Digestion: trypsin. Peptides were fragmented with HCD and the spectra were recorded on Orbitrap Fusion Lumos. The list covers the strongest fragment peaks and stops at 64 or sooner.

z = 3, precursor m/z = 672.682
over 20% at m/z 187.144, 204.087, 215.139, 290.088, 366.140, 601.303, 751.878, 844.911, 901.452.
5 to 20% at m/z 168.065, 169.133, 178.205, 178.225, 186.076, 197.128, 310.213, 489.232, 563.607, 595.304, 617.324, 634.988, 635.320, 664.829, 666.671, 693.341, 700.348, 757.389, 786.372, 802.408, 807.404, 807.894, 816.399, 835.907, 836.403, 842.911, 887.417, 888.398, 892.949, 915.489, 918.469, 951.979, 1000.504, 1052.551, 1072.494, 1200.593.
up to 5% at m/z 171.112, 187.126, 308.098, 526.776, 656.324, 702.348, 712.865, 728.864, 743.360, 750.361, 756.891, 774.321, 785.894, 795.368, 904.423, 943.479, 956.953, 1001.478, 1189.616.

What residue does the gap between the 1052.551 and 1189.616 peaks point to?
Subtraction gives 137.065, which matches the residue mass of histidine (H) (137.059).

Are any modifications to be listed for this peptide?
No modification to report.

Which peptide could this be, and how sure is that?
LTIGEGQQHHLGGAKQAGDV
Assignment confidence: very high, 99%

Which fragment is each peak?
| m/z | ion |
|---|---|
| 489.232 | y5 |
| 617.324 | y6 |
| 802.408 | y9 |
| 915.489 | y10 |
| 1052.551 | y11 |
| 526.776 | y11++ |
| 1189.616 | y12 |
| 595.304 | y12++ |
| 751.878 | y15++ |
| 816.399 | y16++ |
| 844.911 | y17++ |
| 563.607 | y17+++ |
| 901.452 | y18++ |
| 601.303 | y18+++ |
| 951.979 | y19++ |
| 634.988 | y19+++ |
| 215.139 | b2 |
| 743.360 | y15-NH3++ |
| 807.404 | y16-H2O++ |
| 807.894 | y16-NH3++ |
| 835.907 | y17-H2O++ |
| 836.403 | y17-NH3++ |
| 892.949 | y18-NH3++ |
| 197.128 | b2-H2O |
| 310.213 | b3-H2O |
| 656.324 | b13-NH3++ |
| 187.144 | a2 |
| 666.671 | p-H2O+++ |
| 171.112 | int(IG) |
| 635.320 | y19+++ isotope |